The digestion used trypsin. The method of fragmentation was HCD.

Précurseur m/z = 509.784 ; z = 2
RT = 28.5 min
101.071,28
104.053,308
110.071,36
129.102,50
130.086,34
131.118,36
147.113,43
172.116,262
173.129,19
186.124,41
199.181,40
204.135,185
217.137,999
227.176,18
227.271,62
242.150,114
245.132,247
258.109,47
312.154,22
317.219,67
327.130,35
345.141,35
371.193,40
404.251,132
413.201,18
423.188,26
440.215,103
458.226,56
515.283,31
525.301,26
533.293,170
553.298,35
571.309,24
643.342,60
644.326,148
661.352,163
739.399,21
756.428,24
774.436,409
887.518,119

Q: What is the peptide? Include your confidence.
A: MLLQESIGK
Estimated probability: 99%

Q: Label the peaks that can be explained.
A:
147.11: y1
204.14: y2
317.22: y3
404.25: y4
533.29: y5
661.35: y6
774.44: y7
887.52: y8
245.13: b2
129.10: y1-H2O
130.09: y1-NH3
186.12: y2-H2O
515.28: y5-H2O
643.34: y6-H2O
644.33: y6-NH3
756.43: y7-H2O
217.14: a2
199.18: internal LL-CO
227.18: internal LL
242.15: internal LQ
258.11: internal QE
327.13: internal QES-H2O
345.14: internal QES
371.19: internal LQE
458.23: internal LQES
101.07: imm. Q
104.05: imm. M